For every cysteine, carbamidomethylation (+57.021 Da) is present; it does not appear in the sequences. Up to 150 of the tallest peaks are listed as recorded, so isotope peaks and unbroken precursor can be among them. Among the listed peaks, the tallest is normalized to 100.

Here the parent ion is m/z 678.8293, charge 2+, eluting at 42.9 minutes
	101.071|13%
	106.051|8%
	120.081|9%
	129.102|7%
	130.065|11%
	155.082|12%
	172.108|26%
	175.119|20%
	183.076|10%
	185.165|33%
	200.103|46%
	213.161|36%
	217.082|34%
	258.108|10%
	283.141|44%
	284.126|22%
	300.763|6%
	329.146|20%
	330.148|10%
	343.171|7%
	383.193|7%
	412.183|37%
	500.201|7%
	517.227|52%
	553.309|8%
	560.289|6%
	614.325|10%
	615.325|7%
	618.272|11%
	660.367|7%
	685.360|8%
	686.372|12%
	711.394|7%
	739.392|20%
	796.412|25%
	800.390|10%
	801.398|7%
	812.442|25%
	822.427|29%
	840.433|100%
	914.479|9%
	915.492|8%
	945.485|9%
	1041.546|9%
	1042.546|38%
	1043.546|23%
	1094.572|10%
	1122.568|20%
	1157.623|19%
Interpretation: EGRPIWTPGQES (near certain)
PTMs: none
Calculated mass: 1355.6470 Da
Precursor mass error: -2.2 ppm
Explained intensity: 47%
Backbone bonds with an ion: 6 of 11
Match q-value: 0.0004
Residues the ladder does not order: E1-R3, P4-I5, P8-Q10
Matched peaks: 101.071 = imm Q, 106.051 = y1, 217.082 = y2-H2O, 283.141 = internal-PGQ, 343.171 = b3, 412.183 = internal-PGQE, 500.201 = y5-NH3, 517.227 = y5, 553.309 = b5, 618.272 = y6, 711.394 = a6, 739.392 = b6, 812.442 = a7, 822.427 = b7-H2O, 840.433 = b7, 1094.572 = a10, 1122.568 = b10

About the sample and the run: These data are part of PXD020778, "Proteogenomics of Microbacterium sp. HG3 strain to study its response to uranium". The sample was prepared from Microbacterium sp. Cleaved with trypsin. Spectra from Q Exactive HF.